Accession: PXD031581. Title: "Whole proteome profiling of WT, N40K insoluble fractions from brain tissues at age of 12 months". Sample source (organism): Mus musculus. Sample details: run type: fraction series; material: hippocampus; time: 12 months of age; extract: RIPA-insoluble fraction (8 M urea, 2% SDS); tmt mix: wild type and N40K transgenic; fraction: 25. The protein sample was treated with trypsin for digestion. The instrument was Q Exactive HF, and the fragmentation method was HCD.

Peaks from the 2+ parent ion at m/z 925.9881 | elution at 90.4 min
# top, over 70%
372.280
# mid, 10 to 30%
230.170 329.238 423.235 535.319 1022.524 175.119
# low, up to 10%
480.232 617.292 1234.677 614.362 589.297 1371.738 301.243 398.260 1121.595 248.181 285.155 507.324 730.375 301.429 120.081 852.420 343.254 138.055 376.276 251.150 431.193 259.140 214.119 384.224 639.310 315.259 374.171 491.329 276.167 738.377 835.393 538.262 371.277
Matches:
1) [TMT6plex]-VC[Trioxidation]HLVGINVTDFTR [90%]
Molecular formula: C77[13C]4H132N21[15N]O25S; Calculated mass: 1849.9559 Da; Precursor mass error: +3.1 ppm; Explained intensity: 51%; Protein match: Myosin-11 (Myh11, O08638); Location: 381-394; Species: Mus musculus; Precursor neutral mass: 1849.962 Da; Residues whose order the peaks leave open: G6-I7
Ion assignments:
120.081 → immonium F
175.119 → y(1)
214.119 → internal NV
230.170 → cleaved tag
251.150 → internal HL
259.140 → y(2)-NH3
276.167 → y(2)
285.155 → internal GIN
301.243 → a(1)
329.238 → b(1)
384.224 → internal VGIN
423.235 → y(3)
480.232 → b(2)
538.262 → y(4)
589.297 → a(3)
617.292 → b(3)
639.310 → y(5)
730.375 → b(4)
738.377 → y(6)
835.393 → y(7)-NH3
852.420 → y(7)
1022.524 → y(9)
1121.595 → y(10)
1234.677 → y(11)
1371.738 → y(12)